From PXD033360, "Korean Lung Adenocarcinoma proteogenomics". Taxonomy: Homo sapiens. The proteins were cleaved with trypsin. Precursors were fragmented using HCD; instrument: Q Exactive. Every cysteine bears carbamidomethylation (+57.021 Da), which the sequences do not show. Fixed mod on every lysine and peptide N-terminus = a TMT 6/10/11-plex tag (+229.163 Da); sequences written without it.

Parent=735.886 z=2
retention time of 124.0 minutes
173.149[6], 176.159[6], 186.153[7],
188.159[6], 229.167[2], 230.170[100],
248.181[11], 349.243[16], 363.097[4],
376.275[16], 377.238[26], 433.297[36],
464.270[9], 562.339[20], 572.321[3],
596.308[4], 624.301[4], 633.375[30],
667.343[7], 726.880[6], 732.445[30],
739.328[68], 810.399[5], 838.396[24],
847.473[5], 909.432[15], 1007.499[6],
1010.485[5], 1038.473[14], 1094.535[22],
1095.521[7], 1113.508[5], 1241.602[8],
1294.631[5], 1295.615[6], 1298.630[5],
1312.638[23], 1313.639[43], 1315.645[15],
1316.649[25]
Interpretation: FSCDVAEGK
Probability: 99%
Modifications: only the fixed ones | Molecular formula: C58[13C]8H105N13[15N]2O20S | Theoretical neutral mass: 1469.7590 Da | Intensity explained: 70% | Source protein: Glycogen debranching enzyme (AGL, P35573) | Position in protein: 257-265 | Organism: Homo sapiens | Neutral mass: 1469.757 Da | Order not shown by the fragments: none
Labelled peaks: 230.170 intact tag, 349.243 a1+, 363.097 SCD internal, 376.275 y1+, 377.238 b1+, 433.297 y2+, 464.270 b2+, 562.339 y3+, 596.308 a3+, 624.301 b3+, 633.375 y4+, 726.880 precursor-H2O++, 732.445 y5+, 739.328 b4+, 810.399 a5+, 838.396 b5+, 847.473 y6+, 909.432 b6+, 1007.499 y7+, 1010.485 a7+, 1038.473 b7+, 1094.535 y8+